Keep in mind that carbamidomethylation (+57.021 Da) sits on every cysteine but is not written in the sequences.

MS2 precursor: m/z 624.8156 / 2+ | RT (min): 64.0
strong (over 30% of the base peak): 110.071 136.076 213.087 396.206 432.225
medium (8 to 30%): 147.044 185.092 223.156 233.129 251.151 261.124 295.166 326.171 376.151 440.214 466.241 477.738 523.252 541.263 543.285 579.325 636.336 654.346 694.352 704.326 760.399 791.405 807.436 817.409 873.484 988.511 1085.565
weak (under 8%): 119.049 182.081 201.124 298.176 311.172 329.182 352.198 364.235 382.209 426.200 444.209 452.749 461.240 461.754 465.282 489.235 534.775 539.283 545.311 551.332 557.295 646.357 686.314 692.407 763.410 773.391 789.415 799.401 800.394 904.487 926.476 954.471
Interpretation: YPDINTIHIY, probability 99%
PTMs: none
Elemental formula: C59H85N13O17
Theoretical neutral mass: 1247.6186 Da
Error: -1.6 ppm
Intensity explained: 76%
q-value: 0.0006
Protein: Merozoite surface protein MSA180 (PF3D7_1014100, Q8IJQ4)
Position in protein: 740-749
Precursor neutral mass: 1247.617 Da
Specificity: one end was not made by the enzyme
Residues the ladder does not order: none
Peak labels: 136.076 = imm. Y; 110.071 = imm. H; 213.087 = PD internal; 432.225 = y3; 251.151 = IH internal; 543.285 = y9²⁺; 988.511 = y8; 233.129 = a2; 376.151 = b3; 477.738 = b8²⁺; 760.399 = y6; 295.166 = y2; 185.092 = PD-CO internal; 223.156 = IH-CO internal; 466.241 = NTIH internal; 654.346 = PDINTI internal; 873.484 = y7; 326.171 = PDI internal; 541.263 = PDINT internal; 261.124 = b2; 817.409 = b7; 1085.565 = y9; 704.326 = b6; 440.214 = PDIN internal; 444.209 = DINT internal; 954.471 = b8; 799.401 = b7-H2O; 789.415 = a7; 182.081 = y1; 646.357 = y5; 545.311 = y4; 461.240 = a4; 352.198 = TIH internal; 686.314 = b6-H2O; 329.182 = INT internal; 311.172 = INT-H2O internal; 489.235 = b4; 926.476 = a8; 364.235 = IHI internal; 534.775 = y9-NH3²⁺; 465.282 = TIHI internal

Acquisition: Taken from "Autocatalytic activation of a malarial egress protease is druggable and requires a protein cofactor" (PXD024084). Source organism: Plasmodium falciparum 3D7. Conditions of this sample: material: schizonts (in human erythrocytes); extract: anti-HA immunoprecipitate, SDS-PAGE gel band; fraction: gel band J. Digestion was done with trypsin. Setup: Orbitrap Fusion Lumos, HCD.